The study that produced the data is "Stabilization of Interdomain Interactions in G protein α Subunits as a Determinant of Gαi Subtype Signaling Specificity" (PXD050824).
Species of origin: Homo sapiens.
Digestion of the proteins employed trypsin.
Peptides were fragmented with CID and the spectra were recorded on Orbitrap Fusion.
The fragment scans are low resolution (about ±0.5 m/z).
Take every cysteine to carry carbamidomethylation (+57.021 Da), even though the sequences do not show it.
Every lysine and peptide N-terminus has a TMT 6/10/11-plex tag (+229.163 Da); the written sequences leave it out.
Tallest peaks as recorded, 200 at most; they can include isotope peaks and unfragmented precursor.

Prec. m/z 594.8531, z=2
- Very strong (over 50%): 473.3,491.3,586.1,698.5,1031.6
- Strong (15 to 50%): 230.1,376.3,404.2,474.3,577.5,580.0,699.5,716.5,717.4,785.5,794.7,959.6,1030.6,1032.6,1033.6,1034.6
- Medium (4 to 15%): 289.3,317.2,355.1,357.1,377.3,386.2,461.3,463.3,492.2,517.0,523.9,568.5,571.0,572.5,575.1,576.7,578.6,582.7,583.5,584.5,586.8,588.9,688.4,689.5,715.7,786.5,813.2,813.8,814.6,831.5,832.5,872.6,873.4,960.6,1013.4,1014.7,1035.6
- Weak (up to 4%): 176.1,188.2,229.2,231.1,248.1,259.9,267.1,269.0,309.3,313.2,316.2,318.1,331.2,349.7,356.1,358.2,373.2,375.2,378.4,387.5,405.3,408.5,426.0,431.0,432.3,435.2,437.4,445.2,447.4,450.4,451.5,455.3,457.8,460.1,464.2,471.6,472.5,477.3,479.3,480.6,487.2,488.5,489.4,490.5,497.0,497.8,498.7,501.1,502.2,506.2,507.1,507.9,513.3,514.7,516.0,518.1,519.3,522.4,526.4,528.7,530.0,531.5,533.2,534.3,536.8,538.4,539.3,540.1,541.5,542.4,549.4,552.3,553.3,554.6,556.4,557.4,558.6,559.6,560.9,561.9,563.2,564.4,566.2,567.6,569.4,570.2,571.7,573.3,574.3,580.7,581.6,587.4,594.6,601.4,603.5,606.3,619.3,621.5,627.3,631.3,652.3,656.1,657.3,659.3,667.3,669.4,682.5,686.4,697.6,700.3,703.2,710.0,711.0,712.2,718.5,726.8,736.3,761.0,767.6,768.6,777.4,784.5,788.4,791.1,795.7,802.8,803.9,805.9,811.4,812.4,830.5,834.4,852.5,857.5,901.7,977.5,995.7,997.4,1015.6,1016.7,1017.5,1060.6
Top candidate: SSSPQPK
Confidence in the match: 0.99
PTMs: only the fixed ones | Elemental formula: C46[13C]8H91N11[15N]2O16 | Intensity explained: 42% | Bond coverage: 5 of 6 | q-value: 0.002 | Precursor neutral mass: 1187.692 Da | Order taken from the database: P6-K7
Identified fragments:
* 317.2 = b1
* 376.3 = y1 or a2
* 386.2 = b2-H2O
* 404.2 = b2
* 405.3 = b2 13C
* 463.3 = a3
* 473.3 = y2
* 474.3 = y2 13C
* 491.3 = b3
* 492.2 = b3 13C
* 586.1 = precursor-H2O^2
* 601.4 = y3
* 688.4 = a5
* 698.5 = y4
* 699.5 = y4 13C
* 716.5 = b5
* 717.4 = b5 13C
* 785.5 = y5
* 786.5 = y5 13C
* 872.6 = y6
* 873.4 = y6 13C